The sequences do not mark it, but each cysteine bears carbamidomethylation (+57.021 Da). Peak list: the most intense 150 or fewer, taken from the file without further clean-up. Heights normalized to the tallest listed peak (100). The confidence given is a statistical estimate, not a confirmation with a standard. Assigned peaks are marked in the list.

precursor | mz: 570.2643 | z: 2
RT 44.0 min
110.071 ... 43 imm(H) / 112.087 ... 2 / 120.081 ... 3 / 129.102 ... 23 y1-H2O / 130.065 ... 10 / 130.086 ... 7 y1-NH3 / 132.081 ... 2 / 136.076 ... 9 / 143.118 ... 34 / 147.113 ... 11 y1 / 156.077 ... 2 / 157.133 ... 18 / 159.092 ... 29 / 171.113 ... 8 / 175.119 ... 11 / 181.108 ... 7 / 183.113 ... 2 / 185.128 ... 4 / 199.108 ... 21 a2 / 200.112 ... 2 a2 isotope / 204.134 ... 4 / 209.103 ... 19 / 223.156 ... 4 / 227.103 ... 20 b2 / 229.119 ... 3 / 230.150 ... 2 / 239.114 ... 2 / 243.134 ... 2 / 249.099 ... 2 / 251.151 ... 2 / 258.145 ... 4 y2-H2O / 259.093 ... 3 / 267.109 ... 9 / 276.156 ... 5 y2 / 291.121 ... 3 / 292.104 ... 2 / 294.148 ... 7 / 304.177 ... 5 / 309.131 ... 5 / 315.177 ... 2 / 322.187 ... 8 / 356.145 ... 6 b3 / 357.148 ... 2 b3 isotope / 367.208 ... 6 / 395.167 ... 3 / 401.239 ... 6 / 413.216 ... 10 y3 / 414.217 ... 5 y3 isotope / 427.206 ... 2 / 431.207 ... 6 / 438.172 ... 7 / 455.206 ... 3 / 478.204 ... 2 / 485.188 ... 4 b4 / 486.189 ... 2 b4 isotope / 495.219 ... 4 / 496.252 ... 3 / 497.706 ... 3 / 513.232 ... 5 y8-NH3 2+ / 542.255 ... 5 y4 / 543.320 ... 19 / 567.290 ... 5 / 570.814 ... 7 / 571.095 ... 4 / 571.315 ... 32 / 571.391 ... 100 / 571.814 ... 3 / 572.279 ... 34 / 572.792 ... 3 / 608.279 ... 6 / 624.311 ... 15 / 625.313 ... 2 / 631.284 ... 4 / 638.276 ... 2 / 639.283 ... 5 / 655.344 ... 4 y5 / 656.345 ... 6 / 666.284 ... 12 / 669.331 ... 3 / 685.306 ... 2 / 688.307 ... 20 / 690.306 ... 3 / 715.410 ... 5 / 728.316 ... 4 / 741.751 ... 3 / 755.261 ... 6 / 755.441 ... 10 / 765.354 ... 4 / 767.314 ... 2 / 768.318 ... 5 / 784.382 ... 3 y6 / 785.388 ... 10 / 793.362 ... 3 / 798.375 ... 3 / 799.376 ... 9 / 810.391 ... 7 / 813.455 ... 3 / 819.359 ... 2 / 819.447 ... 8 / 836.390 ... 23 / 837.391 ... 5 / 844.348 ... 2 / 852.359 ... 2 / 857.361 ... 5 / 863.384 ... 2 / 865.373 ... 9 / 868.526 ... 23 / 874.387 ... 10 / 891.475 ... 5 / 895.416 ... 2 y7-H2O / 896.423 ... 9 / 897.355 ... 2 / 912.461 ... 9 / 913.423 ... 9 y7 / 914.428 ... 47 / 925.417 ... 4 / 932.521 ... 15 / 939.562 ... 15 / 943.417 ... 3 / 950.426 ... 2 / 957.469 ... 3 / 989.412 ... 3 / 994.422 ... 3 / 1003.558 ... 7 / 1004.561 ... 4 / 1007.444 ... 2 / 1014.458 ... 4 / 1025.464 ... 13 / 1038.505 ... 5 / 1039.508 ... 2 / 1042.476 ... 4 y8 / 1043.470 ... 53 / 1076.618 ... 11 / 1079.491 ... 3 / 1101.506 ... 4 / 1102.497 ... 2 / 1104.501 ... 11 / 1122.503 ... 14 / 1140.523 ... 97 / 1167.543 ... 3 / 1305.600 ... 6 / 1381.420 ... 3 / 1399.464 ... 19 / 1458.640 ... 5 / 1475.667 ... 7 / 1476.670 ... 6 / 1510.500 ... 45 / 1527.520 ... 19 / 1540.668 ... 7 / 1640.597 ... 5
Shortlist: {"PEEELEHEK": "90%"}
Monoisotopic mass: 1138.5142 Da; Precursor mass error: -0.2 ppm; Explained intensity: 14%; Bond coverage: 8 of 8; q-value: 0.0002

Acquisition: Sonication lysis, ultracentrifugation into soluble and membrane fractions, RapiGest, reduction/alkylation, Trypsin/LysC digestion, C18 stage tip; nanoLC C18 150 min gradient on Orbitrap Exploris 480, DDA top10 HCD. Protein digestion was performed with trypsin. For these measurements the instrument was Orbitrap Exploris 480.